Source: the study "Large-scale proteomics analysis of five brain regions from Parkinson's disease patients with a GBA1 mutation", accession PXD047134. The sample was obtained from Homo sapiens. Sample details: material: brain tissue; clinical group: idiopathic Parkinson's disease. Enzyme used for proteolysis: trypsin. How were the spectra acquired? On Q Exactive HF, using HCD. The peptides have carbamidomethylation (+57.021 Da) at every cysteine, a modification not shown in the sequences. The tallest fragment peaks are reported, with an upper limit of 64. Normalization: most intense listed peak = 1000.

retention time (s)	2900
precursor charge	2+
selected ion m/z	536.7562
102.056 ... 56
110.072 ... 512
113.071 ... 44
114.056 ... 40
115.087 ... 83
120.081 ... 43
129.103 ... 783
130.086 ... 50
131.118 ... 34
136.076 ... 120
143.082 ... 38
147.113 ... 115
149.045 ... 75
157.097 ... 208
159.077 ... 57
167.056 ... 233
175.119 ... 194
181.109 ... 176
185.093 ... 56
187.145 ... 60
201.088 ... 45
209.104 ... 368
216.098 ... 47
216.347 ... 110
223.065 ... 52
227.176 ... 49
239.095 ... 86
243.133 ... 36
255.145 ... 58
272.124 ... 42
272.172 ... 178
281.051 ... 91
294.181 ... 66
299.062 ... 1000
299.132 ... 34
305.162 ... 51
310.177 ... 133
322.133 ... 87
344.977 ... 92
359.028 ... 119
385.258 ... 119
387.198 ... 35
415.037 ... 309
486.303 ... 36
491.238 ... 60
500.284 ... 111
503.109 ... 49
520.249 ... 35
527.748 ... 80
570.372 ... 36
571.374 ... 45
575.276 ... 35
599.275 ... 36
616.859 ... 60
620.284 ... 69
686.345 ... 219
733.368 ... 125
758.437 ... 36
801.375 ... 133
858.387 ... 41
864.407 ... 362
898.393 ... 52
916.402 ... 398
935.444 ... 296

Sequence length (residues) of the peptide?
Number of residues: 9.

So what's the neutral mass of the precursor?
1071.498 Da [(m/z − 1.00728) × 2].

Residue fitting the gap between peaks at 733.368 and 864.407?
gap=131.039; residue=methionine (M); residue mass=131.040

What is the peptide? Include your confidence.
{"HAMLEMNAR": 0.99}

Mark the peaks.
102.06 = E immonium; 110.07 = H immonium; 175.12 = y1; 181.11 = a2; 209.10 = b2; 322.13 = b3-H2O; 491.24 = y4; 527.75 = precursor-H2O²⁺; 620.28 = y5; 733.37 = y6; 864.41 = y7; 898.39 = b8; 935.44 = y8

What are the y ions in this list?
y1, y4, y5, y6, y7 and y8.

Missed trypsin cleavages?
Count: 0.